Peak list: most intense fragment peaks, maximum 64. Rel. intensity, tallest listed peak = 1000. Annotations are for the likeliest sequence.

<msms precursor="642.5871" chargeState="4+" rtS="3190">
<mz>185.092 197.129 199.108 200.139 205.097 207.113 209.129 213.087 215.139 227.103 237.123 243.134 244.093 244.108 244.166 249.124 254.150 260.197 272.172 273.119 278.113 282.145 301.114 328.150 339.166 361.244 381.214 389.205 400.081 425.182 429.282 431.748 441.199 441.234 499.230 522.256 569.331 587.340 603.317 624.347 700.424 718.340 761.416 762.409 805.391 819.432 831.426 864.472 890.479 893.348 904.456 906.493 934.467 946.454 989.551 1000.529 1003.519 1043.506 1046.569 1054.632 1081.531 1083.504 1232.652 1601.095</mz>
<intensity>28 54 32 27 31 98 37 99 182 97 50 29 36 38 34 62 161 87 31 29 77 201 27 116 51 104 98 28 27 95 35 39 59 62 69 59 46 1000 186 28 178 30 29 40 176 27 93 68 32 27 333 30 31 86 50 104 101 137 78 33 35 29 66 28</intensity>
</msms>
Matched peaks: y2 at 260.197, y3 at 361.244, y5 at 587.340, y6 at 700.424, y9 at 1000.529, b7(2+) at 389.205, b8 at 890.479, b9 at 989.551, b10 at 1046.569, b11 at 1232.652, y5-18 at 569.331, int. TGN at 273.119, int. GNE at 301.114, int. PET at 328.150, int. IPET at 441.234
Likeliest peptide: KVNPSHNIVGWYATGNEIPETLK
Estimated probability: 90%
Modified residues: none | Formula: C116H179N31O35 | Monoisotopic mass: 2566.3180 Da | Error: +0.5 ppm | Cleavages seen: 10 of 22 | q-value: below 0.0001 | From protein: Eukaryotic translation initiation factor 3 subunit 5 (M67 family) (A0A3Q0KI52) | Protein positions: 77-99 | Taxon: Schistosoma mansoni | Neutral mass: 2566.319 Da | Order not fixed by the main ion series: K1-N7, Y12-T14, G15-E17, P19-E20, L22-K23

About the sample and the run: Derived from Schistosoma mansoni. The sample: material: esophageal fragment; time: adult, 45 days after mouse infection. For digestion, trypsin was used.